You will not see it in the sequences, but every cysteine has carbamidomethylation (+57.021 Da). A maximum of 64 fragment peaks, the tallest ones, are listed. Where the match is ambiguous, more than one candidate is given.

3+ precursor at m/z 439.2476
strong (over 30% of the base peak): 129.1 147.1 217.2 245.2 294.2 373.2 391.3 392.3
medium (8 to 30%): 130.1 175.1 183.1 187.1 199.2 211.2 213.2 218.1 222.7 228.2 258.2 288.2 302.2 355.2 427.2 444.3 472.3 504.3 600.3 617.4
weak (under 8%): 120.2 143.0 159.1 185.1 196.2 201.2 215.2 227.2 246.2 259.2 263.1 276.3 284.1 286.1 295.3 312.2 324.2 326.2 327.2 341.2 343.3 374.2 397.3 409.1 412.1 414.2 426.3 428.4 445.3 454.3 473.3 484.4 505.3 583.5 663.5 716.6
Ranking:
1) AGEDVQVLIPFK | secure
Mods: none
Calculated monoisotopic mass: 1314.7184 Da
Precursor mass error: +2.0 ppm
Share of listed intensity explained: 50%
Cleavages seen: 9 of 11
Species: Homo sapiens
Observed mass: 1314.721 Da
Fragment assignments: {"imm F": 120.2, "b2+": 129.1, "y1+": 147.1, "b4++ or y3-H2O++": 187.1, "b3+": 258.2, "y2+": 294.2, "b4-H2O+": 355.2, "b4+ or y3-H2O+": 373.2, "y3+": 391.3, "y3+ isotope": 392.3, "a5+": 444.3, "b5+": 472.3, "b5+ isotope": 473.3, "y4+": 504.3, "y4+ isotope": 505.3, "b6+": 600.3, "y5+": 617.4, "y6+": 716.6}

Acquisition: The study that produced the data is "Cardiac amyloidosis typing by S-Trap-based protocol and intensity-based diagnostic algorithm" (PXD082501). Sample: Homo sapiens. Sample conditions: material: endomyocardial biopsy, amyloid-rich microdissected area; clinical group: cardiac amyloidosis; extract: S-Trap tryptic digest. Protease for the digest: trypsin. The fragmentation method was HCD, and the measurements were made on Orbitrap Fusion. Fragment tolerance: 0.5 m/z.